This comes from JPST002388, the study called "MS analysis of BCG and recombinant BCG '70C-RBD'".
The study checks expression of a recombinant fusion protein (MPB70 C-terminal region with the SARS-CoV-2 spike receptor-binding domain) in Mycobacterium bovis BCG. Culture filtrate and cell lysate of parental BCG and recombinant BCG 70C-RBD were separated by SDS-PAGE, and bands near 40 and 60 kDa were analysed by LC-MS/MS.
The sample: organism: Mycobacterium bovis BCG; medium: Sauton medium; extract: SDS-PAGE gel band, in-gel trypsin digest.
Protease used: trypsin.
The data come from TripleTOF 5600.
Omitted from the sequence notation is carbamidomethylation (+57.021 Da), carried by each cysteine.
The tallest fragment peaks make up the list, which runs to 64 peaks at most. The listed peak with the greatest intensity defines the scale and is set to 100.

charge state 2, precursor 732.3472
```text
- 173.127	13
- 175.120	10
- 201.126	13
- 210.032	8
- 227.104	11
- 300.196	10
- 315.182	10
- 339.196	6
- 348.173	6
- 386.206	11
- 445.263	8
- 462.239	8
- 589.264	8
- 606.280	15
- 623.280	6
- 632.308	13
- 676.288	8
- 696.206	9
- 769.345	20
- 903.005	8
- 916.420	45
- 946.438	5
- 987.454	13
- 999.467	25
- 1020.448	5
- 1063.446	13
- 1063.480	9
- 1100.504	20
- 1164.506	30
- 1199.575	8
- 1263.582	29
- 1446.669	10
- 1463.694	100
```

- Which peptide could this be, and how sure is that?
  TVVTM(ox)FYENSTR (0.99)

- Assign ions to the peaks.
  p 1463.694 | y7 916.420 | y9 1164.506 | y10 1263.582 | y6 769.345 | y9-CH4SO 1100.504 | y5 606.280 | a2 173.127 | b2 201.126 | b8 987.454 | y8 1063.446 | y1 175.120 | b3 300.196 | y10-CH4SO 1199.575 | y5-NH3 589.264 | y10-H2O 2+ 623.280

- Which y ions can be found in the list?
  y1, y5, y6, y7, y8, y9 and y10.

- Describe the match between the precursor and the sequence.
  m/z (calc) = 732.3454; error = +2.5 ppm.

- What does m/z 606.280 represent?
  The m/z 606.280 peak is y5, meaning the last 5 residues (ENSTR), charge 1+.

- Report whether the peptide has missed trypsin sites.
  There are none.